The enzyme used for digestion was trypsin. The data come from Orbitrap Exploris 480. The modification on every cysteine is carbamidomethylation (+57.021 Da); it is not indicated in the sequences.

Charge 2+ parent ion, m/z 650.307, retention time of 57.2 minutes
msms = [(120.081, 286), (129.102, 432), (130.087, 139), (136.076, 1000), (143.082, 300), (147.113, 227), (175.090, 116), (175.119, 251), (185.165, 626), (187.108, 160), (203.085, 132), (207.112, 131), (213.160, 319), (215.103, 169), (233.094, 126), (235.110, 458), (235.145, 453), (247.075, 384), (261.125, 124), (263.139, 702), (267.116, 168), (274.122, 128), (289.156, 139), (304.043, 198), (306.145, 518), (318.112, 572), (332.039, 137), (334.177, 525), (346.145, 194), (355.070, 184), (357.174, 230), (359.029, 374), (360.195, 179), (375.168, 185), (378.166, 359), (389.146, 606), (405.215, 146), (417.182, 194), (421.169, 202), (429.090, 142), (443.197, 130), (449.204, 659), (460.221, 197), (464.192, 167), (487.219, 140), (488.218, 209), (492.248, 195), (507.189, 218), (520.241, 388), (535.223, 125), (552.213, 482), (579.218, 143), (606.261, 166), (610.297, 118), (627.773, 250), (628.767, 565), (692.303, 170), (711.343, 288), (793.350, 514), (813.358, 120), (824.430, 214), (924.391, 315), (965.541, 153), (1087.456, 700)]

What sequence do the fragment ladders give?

The precursor appears at m/z 650.307 with charge 2+; its neutral mass is 1298.599 Da.

y ions: C-terminus first, starting mass water plus a proton (19.018):
y1 175.119: +156.101 = R
y3 464.192: +289.073 = a gap that could be C(+57.02) + E
y4 579.218: +115.026 = D
y5 692.303: +113.085 = L/I
y6 793.350: +101.047 = T
y7 924.391: +131.041 = M
y8 1087.456: +163.065 = Y
The whole peptide (MH+) lies 212.15 above the last y ion, matching a gap that could be L/I + V

From these steps alone: <212.15>YMTLD<289.073>R. I and L are not distinguished.

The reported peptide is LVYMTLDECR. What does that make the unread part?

- LV: calculated 212.152, observed 212.15
- EC(cam): calculated 289.073, observed 289.073
Whole peptide: calculated 1298.600 Da, measured 1298.599.

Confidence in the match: firm, 99%
Fragment ions: immonium Y at 136.076, y1 at 175.119, a2 at 185.165, b2 at 213.160, y3 at 464.192, y8-H2O^2+ at 535.223, y4 at 579.218, y5 at 692.303, y6 at 793.350, y7 at 924.391, y8 at 1087.456